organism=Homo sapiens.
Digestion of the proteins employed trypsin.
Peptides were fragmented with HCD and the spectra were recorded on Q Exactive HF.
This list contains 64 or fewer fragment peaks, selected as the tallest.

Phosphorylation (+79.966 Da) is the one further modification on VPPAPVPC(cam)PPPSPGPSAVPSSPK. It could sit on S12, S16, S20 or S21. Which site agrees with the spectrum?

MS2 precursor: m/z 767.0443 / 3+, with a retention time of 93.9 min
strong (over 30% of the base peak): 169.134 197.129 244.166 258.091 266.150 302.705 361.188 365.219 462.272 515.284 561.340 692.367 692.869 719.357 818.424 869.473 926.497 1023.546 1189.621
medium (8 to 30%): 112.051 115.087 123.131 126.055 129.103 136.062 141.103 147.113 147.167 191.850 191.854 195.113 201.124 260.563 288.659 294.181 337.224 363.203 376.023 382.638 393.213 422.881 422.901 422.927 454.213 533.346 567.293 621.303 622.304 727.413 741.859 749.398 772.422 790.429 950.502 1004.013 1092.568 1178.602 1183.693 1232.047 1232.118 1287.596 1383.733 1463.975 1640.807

It is S12, and not S16, that fits y9 at 869.473, y10 at 926.497 and y11 at 1023.546. The assignment to S12 agrees with y5 at 515.284, y10 at 926.497 and y11 at 1023.546, while the assignment to S20 does not. The evidence from y5 at 515.284, y10 at 926.497 and y11 at 1023.546 fits S12 and not S21. The modification lies on S12, hence VPPAPVPC(cam)PPPS(ph)PGPSAVPSSPK.

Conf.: very high, 99%
Annotation: 515.284 is y5, 561.340 is b6, 818.424 is b8, 169.134 is a2, 197.129 is b2, 365.219 is b4, 462.272 is b5, 1189.621 is y13-H3PO4, 244.166 is y2, 692.869 is y15-H3PO4++ isotope, 926.497 is y10, 266.150 is PPA internal, 692.367 is y15-H3PO4++, 1023.546 is y11, 258.091 is PC(cam) internal, 869.473 is y9, 294.181 is b3, 363.203 is PPAP internal, 1383.733 is y15-H3PO4, 790.429 is a8, 337.224 is a4, 1287.596 is y13, 622.304 is PAPVPC(cam) internal, 1092.568 is y12-H3PO4, 1178.602 is b12-H3PO4, 1640.807 is y17-H3PO4, 147.113 is y1, 533.346 is a6, 454.213 is PVPC(cam) internal, 195.113 is PP internal, 129.103 is y1-H2O, 772.422 is y8